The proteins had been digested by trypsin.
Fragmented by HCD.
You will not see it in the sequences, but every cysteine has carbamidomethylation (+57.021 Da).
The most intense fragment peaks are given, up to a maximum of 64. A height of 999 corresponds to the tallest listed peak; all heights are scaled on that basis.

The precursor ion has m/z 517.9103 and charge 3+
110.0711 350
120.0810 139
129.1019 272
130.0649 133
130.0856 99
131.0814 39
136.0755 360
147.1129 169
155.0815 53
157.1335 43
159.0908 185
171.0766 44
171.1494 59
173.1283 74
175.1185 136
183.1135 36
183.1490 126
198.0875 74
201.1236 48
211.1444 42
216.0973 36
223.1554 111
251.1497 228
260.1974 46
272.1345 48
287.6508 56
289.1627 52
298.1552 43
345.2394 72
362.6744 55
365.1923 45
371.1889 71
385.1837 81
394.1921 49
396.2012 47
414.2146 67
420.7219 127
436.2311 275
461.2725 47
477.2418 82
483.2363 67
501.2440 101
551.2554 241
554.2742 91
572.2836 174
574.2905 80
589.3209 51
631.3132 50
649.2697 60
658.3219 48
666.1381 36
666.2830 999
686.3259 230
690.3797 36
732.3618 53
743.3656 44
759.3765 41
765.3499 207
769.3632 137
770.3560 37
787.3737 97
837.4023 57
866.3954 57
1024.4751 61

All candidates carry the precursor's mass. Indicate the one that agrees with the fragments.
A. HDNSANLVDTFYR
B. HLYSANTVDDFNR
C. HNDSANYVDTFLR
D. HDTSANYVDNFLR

B. The number of matched b and y ions is 1 for A, 14 for B, 1 for C and 1 for D.

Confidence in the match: secure, 99%
Annotated peaks:
ion	m/z
y5	666.2830
Y immonium	136.0755
H immonium	110.0711
y3	436.2311
y4	551.2554
b6	686.3259
b2	251.1497
y6	765.3499
b5	572.2836
F immonium	120.0810
b7-18	769.3632
y1	175.1185
a2	223.1554
b4	501.2440
b7	787.3737
b5-18	554.2742
b7-18(2+)	385.1837
internal-TV-28	173.1283
internal-NT-18	198.0875
b3	414.2146
b4-18	483.2363
y7	866.3954
y2	289.1627
b7(2+)	394.1921
y2-17	272.1345
internal-TV	201.1236
b3-18	396.2012
a7	759.3765
b7-17	770.3560
internal-TV-18	183.1135
internal-NT	216.0973